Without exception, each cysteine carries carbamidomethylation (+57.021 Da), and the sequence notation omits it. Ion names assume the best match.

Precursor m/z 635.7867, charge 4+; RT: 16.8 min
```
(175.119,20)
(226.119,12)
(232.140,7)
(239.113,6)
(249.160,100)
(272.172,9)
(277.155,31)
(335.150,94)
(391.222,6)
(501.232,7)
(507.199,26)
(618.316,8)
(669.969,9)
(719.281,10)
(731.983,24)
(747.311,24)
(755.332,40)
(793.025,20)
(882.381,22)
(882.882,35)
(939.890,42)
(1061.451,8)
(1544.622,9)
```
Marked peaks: y(1) 175.119, y(2) 335.150, y(4) 507.199, y(6) 719.281, y(12)(2+) 747.311, y(15)(2+) 882.381, y(16)(2+) 939.890, y(18)(2+) 1061.451, y(20)(3+) 755.332, y(21)(3+) 793.025, b(2) 277.155, a(2) 249.160, y(15)(2+) 13C 882.882
Shortlist:
1. YLAADKDGNVTCEREVPDGDCR (90%)
Share of listed intensity explained: 83%
Cleavages seen: 10 of 21
From protein: Fascin (Fscn1, Q61553)
Taxon: Mus musculus
Observed mass: 2539.118 Da

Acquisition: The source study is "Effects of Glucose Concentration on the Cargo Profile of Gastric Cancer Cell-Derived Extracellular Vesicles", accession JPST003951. This one is from Mus musculus. The sample: strain: GAN-KP gastric cancer cells; material: extracellular vesicles from conditioned medium. Digestion enzyme: trypsin. Analysis was carried out on Q Exactive.